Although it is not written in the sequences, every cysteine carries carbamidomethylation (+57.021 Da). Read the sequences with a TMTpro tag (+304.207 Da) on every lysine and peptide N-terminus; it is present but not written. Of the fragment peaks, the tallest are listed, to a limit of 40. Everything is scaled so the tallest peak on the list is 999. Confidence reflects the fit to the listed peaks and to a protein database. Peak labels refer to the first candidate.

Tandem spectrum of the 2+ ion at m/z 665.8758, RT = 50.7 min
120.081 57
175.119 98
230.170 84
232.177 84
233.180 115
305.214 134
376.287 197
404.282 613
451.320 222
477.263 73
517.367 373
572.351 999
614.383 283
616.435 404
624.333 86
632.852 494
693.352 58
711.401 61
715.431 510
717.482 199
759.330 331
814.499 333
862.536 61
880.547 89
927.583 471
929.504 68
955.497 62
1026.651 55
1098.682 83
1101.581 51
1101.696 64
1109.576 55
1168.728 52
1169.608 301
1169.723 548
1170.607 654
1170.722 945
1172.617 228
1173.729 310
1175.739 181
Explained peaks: 120.081 = immonium F | 175.119 = y1 | 305.214 = intact tag | 711.401 = b4 | 929.504 = b6 | 955.497 = y8
Plausible peptides:
1) AATYFALNR (prob. 0.70)
Observed mass: 1329.737 Da

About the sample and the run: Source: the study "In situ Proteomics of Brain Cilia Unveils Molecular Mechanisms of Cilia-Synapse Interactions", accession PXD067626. The sample was taken from Mus musculus. Experimental condition: extract: streptavidin-enriched biotinylated proteins; fraction: fraction 10. Protein cleavage by trypsin. The data were collected using HCD fragmentation.